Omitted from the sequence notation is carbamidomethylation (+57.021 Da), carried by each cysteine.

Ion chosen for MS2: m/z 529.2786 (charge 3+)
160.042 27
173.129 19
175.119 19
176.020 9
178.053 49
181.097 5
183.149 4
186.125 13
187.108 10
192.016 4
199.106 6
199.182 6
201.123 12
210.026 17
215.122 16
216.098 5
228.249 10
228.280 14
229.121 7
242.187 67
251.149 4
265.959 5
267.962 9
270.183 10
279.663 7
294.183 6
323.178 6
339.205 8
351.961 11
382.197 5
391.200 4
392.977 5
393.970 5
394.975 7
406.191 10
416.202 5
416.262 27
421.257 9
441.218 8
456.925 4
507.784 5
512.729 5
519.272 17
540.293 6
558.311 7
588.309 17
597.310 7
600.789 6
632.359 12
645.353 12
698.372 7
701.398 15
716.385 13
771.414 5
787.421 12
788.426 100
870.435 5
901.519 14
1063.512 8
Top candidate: M(+15.99)IPT(-18.01)VGTTAASHFVR
Confidence: unlikely
Close rivals: M(+15.99)IPTVGT(-18.01)TAASHFVR - unlikely; M(+15.99)IPTVGTT(-18.01)AASHFVR - unlikely
The fragments leave the site open.
Precursor neutral mass: 1584.814 Da
Peak assignments, taking the likeliest candidate: 175.12 -> y1 | 421.26 -> y3 | 558.31 -> y4 | 279.66 -> y4(2+) | 645.35 -> y5 | 323.18 -> y5(2+) | 716.39 -> y6 | 787.42 -> y7 | 441.22 -> b4 | 540.29 -> b5 | 597.31 -> b6 | 870.44 -> b9 | 698.37 -> y6-18 | 294.18 -> b3-64

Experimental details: The sample under study is from Temnothorax nylanderi. Protease for the digest: trypsin. Instrument: Q Exactive HF (fragmentation by HCD).